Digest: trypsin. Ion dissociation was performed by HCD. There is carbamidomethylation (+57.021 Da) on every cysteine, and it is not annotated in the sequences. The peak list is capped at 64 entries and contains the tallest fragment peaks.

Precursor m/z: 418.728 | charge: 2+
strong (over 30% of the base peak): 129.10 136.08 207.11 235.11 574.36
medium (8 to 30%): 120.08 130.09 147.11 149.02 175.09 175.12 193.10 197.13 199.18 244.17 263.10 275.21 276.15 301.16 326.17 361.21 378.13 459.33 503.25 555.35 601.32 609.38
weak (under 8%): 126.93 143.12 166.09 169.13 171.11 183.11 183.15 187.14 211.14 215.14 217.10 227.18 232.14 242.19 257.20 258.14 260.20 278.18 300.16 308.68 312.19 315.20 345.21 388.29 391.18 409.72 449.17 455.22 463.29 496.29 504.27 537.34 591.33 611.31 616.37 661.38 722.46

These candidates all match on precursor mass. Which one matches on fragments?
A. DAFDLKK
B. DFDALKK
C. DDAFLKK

Final answer: B, DFDALKK.

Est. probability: 0.99
Peak assignments:
147.11 → y1
275.21 → y2
388.29 → y3
459.33 → y4
574.36 → y5
361.21 → y6++
263.10 → b2
378.13 → b3
449.17 → b4
129.10 → y1-H2O
130.09 → y1-NH3
257.20 → y2-H2O
235.11 → a2
409.72 → p-H2O++
242.19 → LK internal
300.16 → DAL internal
120.08 → imm. F